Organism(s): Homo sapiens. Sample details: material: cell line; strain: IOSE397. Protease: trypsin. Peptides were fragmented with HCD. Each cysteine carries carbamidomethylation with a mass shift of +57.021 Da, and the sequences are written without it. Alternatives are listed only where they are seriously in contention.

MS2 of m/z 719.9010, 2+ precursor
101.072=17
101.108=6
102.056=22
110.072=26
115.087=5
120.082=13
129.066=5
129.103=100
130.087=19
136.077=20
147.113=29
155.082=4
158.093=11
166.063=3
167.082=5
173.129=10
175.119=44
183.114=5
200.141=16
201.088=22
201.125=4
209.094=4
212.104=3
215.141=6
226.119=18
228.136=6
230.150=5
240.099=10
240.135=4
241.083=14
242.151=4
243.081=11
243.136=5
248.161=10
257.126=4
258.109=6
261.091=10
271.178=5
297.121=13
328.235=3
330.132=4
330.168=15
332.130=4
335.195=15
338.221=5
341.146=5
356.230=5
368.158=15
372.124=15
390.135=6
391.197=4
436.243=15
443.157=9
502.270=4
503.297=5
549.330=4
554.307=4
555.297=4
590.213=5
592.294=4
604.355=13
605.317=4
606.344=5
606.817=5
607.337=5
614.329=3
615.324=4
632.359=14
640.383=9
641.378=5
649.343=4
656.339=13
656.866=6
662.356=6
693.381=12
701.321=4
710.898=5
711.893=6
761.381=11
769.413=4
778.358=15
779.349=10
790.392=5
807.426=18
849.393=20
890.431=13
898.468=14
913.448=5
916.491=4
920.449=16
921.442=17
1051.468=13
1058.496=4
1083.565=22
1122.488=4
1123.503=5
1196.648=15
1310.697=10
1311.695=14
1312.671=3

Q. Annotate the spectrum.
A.
y1 147.113
y2 248.161
y3 335.195
y4 436.243
y5 549.330
y6 606.344
y7 693.381
y8 807.426
y10 1083.565
y11 1196.648
y12 1310.697
b3 356.230
y1-H2O 129.103
y1-NH3 130.087
y2-H2O 230.150
y8-NH3 790.392
b2-NH3 226.119
b3-H2O 338.221
b4-NH3 502.270
a1 101.108
a3 328.235
parent-H2O 2+ 710.898
int NIY 391.197
immonium Y 136.077
y12 isotope 1311.695

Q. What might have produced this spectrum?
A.
* KNIYLNSGLTSTK [confident]